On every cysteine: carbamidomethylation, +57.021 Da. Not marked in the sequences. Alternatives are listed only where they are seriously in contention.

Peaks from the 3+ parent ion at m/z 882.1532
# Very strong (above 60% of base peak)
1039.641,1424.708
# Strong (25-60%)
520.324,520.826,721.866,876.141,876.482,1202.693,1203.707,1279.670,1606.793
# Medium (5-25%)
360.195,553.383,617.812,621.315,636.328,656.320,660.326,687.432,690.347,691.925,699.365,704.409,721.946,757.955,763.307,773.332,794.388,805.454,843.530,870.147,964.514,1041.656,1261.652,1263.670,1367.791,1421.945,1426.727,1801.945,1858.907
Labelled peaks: 687.432 = y7 | 843.530 = y9 +GV | 1039.641 = y11 +PV | 520.324 = y11^2 | 1202.693 = y12 +Y | 704.409 = b6 | 805.454 = b7 +T | 876.482 = b8 +A | 1279.670 = b13 | 721.866 = b14^2 +Y | 1801.945 = b17 +YPV | 1858.907 = b18 +G | 1261.652 = b13-H2O | 1424.708 = b14-H2O | 794.388 = b15-H2O^2 | 876.141 = prec-H2O^3 | 520.826 = y11^2 iso1
Call: RSYILATASTGGTYYPVGVALATLAK
Match probability: 0.90
Mods: none; Elemental formula: C121H194N30O36; Monoisotopic mass: 2643.4272 Da; Backbone bonds with an ion: 9 of 25; Order not shown by the fragments: R1-A6, S9-T13, P16-V17, A20-K26

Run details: The proteins underwent trypsin digestion. Instrument for these spectra: timsTOF Pro.